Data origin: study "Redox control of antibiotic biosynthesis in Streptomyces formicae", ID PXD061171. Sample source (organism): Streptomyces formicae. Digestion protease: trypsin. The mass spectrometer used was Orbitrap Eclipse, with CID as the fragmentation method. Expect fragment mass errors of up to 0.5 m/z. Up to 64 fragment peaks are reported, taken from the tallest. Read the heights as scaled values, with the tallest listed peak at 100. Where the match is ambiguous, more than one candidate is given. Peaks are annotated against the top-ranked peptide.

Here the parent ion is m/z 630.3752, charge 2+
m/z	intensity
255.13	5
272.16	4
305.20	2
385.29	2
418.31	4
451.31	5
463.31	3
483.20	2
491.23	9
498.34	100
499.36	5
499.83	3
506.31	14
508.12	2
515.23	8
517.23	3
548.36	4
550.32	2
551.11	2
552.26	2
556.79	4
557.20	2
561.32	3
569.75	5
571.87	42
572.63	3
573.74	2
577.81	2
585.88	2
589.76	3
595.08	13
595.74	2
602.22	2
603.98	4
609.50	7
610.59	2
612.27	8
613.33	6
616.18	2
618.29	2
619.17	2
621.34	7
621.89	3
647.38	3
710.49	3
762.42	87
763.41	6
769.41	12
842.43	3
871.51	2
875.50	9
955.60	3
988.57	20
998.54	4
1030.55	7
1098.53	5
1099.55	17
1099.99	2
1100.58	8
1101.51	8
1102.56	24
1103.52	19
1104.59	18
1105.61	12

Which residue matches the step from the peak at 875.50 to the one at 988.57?
A gap of 113.07 fits leucine or isoleucine (L/I), residue mass 113.08.

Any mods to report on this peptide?
Yes, specifically a TMTpro tag on the N-terminus.

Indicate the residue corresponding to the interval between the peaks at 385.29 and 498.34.
Gap of 113.05 observed, consistent with residue mass 113.08 for leucine or isoleucine (L/I).

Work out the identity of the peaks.
y2 272.16; y3 385.29; y4 498.34; y7 769.41; b1 491.23; b2 548.36; b3 647.38; b4 762.42; b5 875.50; b6 988.57; y2-NH3 255.13; a1 463.31; parent-H2O++ 621.34; y4 M+1 499.36; b4 M+1 763.41

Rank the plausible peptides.
[+304.2071]-WGVDLLPR (confident)

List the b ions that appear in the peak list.
b1, b2, b3, b4, b5 and b6.

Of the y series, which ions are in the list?
y2, y3, y4 and y7.